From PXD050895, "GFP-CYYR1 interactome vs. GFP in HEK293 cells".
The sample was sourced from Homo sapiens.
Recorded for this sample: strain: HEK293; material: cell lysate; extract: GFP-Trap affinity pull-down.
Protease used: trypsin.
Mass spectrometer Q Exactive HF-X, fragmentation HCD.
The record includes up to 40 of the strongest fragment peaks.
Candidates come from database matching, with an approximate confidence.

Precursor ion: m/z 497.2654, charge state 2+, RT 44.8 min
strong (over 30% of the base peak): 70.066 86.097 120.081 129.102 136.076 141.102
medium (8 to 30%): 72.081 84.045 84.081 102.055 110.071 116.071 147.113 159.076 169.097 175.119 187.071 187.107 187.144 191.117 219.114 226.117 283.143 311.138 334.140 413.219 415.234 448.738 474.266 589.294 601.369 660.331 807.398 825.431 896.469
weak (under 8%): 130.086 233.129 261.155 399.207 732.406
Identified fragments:
  175.119 y1
  399.207 y3
  825.431 y8
  413.219 y8^2
  896.469 y9
  448.738 y9^2
  169.097 b2
  226.117 b3
  283.143 b4
  141.102 a2
  70.066 immonium P
  84.045 immonium Q-NH3
  86.097 immonium L/I
  110.071 immonium H
Ranked matches:
* PAGGALQHSR, 0.99
Molecular formula: C41H68N16O13
Calculated monoisotopic mass: 992.5152 Da
Precursor mass error: +1.1 ppm
Cleavages seen: 6 of 9
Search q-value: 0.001
From protein: Insulin receptor substrate 2 (IRS2, Q9Y4H2)
Protein positions: 420-429
Peptide ends: one end was not made by the enzyme
Order not shown by the fragments: A5-Q7, H8-S9